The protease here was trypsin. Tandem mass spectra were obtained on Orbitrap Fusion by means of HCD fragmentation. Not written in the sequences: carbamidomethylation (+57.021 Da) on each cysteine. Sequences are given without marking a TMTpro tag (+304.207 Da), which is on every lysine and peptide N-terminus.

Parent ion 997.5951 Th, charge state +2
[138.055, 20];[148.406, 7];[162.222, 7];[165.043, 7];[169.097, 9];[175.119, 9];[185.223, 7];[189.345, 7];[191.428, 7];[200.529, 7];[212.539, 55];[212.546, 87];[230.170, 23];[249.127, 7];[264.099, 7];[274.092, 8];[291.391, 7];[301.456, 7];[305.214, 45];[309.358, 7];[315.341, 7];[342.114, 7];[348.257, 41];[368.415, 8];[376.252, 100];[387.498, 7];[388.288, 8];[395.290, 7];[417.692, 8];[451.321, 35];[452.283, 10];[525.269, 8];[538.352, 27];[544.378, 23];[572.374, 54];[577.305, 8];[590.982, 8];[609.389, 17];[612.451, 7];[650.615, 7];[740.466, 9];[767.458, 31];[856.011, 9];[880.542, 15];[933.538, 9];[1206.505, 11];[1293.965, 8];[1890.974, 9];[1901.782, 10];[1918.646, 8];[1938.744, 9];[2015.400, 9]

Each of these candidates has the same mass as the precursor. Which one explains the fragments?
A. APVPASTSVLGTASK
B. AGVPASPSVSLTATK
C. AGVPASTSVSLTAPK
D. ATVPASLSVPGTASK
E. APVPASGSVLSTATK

Answer: A
Matched b and y ion counts: 8 for A, 2 for B, 2 for C, 5 for D and 4 for E.

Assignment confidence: 0.99
Interpreted peaks:
- 451.32: y1
- 538.35: y2
- 609.39: y3
- 767.46: y5
- 880.54: y6
- 376.25: b1
- 572.37: b3
- 740.47: b5
- 348.26: a1
- 544.38: a3
- 169.10: internal-PA
- 305.21: cleaved tag